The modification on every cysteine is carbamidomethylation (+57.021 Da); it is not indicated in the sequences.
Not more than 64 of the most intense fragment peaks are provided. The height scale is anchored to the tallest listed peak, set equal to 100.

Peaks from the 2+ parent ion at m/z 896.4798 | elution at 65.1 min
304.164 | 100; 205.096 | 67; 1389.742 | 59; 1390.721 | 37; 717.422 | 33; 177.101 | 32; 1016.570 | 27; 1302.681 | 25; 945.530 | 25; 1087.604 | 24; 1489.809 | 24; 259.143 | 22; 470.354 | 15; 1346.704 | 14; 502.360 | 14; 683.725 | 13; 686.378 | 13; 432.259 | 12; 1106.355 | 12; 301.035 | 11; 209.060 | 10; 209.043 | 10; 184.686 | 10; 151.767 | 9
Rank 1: GFVVSGGTAALDSVVERK
Conf.: very strong, 99%
Modified residues: none
Elemental formula: C78H130N22O26
Calculated monoisotopic mass: 1790.9527 Da
Precursor mass error: -4.2 ppm
Matched intensity: 65%
Protein match: 2-oxoglutarate:ferredoxin oxidoreductase, gamma subunit (forC, A0A0K2G856)
Neutral mass: 1790.945 Da
Residues the ladder does not order: G1-F2, G6-T8, L11-D12, S13-V15, E16-K18
Ion assignments: 177.101 a2, 205.096 b2, 304.164 b3, 432.259 y3, 717.422 y6, 945.530 y8, 1016.570 y9, 1087.604 y10, 1302.681 y13, 1389.742 y14

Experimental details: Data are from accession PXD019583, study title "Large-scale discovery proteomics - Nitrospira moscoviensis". Taxon: Nitrospira moscoviensis. The sample: run type: fraction series; strain: M-1; genome: NZ_CP011801.1; material: cells; medium: NOB mineral salts medium with nitrite; setting: membrane bioreactor, steady state; extract: soluble protein fraction, high pH reversed-phase fractionated; fraction: high pH fraction 5. Digestion of the proteins employed trypsin. Note that the instrument was Q Exactive.